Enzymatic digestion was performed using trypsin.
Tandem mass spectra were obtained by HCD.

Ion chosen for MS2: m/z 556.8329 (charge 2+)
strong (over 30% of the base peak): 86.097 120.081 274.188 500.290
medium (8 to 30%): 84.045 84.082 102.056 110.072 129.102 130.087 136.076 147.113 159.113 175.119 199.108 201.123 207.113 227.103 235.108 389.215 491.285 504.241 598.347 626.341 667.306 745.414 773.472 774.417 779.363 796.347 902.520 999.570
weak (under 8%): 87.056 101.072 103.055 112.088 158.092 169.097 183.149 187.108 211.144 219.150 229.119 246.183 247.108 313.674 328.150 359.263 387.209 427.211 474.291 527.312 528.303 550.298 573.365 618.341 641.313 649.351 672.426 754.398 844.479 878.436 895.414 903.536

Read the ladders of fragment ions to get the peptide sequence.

The precursor, m/z 556.8329 with charge state 2+, has neutral mass 1111.651 Da.

Starting from water plus a proton (19.018), the y series reads from the C-terminus:
y1 147.113: +128.095 = K
y2 246.183: +99.070 = V
y3 359.263: +113.080 = L/I
y4 474.291: +115.028 = D
y5 573.365: +99.074 = V
y6 672.426: +99.061 = V
y7 773.472: +101.046 = T
y8 902.520: +129.048 = E
y9 999.570: +97.050 = P
What remains between the final y ion and the whole peptide (MH+)? 113.09 = L/I

We read the b series from the N-terminus, starting from a proton (1.007):
b2 211.144: +210.137 = possibly L/I + P (order not shown)
b 754.398: +543.254 = a gap that this step does not resolve
Step from the final b ion to the whole peptide (MH+ - H2O): 340.25 = a gap that this step does not resolve

The peptide matched here is IPETVVDLVK; its mass is calculated as 1111.649 Da. The masses do not tell L from I, so that choice is not read from the ladders.

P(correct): 0.99
Explained peaks: 86.097 -> immonium L/I, 500.290 -> y9 2+, 147.113 -> y1, 773.472 -> y7, 902.520 -> y8, 129.102 -> y1-H2O, 102.056 -> immonium E, 84.045 -> immonium E-H2O, 491.285 -> y9-H2O 2+, 84.082 -> immonium K-NH3, 130.087 -> y1-NH3, 999.570 -> y9, 183.149 -> a2, 573.365 -> y5, 211.144 -> b2, 672.426 -> y6, 641.313 -> int(PETVVD), 328.150 -> int(PET), 474.291 -> y4, 359.263 -> y3, 246.183 -> y2, 754.398 -> b7